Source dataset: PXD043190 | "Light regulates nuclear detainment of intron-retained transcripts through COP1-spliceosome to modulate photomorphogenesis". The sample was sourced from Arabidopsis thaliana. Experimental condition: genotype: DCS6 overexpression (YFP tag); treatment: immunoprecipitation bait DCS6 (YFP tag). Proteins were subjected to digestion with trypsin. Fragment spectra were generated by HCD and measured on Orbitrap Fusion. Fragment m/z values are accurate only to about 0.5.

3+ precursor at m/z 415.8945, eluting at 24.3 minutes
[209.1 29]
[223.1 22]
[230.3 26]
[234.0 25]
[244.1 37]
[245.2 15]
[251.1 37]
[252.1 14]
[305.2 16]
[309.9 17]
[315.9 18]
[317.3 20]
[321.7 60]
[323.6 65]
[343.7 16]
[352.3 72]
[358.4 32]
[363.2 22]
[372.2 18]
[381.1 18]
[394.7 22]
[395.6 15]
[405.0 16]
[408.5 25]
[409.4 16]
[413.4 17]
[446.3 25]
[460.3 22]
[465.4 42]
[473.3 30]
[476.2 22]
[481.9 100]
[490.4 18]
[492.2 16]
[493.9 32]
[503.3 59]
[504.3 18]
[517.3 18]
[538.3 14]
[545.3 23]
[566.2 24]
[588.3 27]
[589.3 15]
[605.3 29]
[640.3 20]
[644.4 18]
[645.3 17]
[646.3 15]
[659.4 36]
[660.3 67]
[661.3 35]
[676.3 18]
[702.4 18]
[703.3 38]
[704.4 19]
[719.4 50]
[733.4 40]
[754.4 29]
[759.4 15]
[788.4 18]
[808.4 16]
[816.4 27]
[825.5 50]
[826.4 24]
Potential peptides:
- GLIHANHGEGIK, confident, 99%
Mods: none
Calculated monoisotopic mass: 1244.6626 Da
Mass error: -0.7 ppm
Measured neutral mass: 1244.662 Da
Residues whose order the peaks leave open: G1-L2, I11-K12
Explained peaks: 317.3 y3 | 321.7 y9+++ | 372.2 b7++ | 413.4 y8++ | 446.3 y4 | 465.4 b9++ | 481.9 y9++ | 492.2 b5 | 493.9 b10++ | 503.3 y5 | 504.3 y5 13C | 538.3 y10++ | 640.3 y6 | 754.4 y7 | 825.5 y8 | 826.4 y8 13C